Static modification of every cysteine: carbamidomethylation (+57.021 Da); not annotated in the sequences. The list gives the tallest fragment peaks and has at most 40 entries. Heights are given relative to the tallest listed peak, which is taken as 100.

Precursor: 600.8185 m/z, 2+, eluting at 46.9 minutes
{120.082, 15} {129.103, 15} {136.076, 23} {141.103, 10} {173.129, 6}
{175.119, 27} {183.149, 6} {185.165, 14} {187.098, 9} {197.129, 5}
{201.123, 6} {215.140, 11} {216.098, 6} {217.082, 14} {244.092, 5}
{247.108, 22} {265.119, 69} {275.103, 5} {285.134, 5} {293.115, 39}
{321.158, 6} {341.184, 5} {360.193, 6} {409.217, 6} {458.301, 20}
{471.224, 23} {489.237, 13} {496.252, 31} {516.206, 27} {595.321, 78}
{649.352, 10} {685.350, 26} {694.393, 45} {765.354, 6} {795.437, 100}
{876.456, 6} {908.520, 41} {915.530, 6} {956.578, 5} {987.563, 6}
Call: EYITVVSAYR (prob. 99%)
Modified residues: none; Theoretical neutral mass: 1199.6186 Da; Mass error: +3.2 ppm; Explained intensity: 66%; Bonds covered: 7 of 9; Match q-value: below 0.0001; From protein: Murein endopeptidase K (BruAb2_0083, Q57A00); Location: 95-104; Order not shown by the fragments: E1-Y2, A8-Y9
Ion assignments: 136.076 imm. Y; 173.129 int TV-CO; 175.119 y1+; 197.129 int IT-H2O; 201.123 int TV; 215.140 int IT; 265.119 a2+; 275.103 b2-H2O+; 293.115 b2+; 321.158 y2-NH3+; 409.217 y3+; 489.237 b4-H2O+; 496.252 y4+; 595.321 y5+; 694.393 y6+; 795.437 y7+; 908.520 y8+

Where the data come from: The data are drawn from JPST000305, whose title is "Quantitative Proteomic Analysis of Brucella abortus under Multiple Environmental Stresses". Species: Brucella abortus. Sample details: strain: 104-M; material: cells. Proteins were subjected to digestion with trypsin. Spectra were acquired on Q Exactive.